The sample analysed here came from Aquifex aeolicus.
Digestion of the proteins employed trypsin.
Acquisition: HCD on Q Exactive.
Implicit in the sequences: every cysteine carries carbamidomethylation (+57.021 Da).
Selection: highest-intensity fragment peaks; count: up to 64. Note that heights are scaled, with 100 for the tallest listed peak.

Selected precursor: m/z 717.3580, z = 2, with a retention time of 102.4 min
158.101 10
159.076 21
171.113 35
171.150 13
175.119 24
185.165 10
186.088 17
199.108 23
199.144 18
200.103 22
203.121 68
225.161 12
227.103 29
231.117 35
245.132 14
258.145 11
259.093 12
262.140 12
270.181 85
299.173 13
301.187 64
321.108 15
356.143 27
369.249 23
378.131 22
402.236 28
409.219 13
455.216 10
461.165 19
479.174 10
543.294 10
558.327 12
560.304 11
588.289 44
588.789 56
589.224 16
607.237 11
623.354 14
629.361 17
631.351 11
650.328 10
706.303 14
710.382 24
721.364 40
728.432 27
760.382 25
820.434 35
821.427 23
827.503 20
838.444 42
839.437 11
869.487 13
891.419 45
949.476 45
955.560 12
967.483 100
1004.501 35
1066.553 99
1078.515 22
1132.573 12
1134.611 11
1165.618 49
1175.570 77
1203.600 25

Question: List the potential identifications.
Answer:
1. MVAQLMEANALDK (99%)

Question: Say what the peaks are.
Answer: a2 at 203.121, b2 at 231.117, y2 at 262.140, b5 at 543.294, y5 at 560.304, y6 at 631.351, y7 at 760.382, y8 at 891.419, y9 at 1004.501, y10 at 1132.573, y11 at 1203.600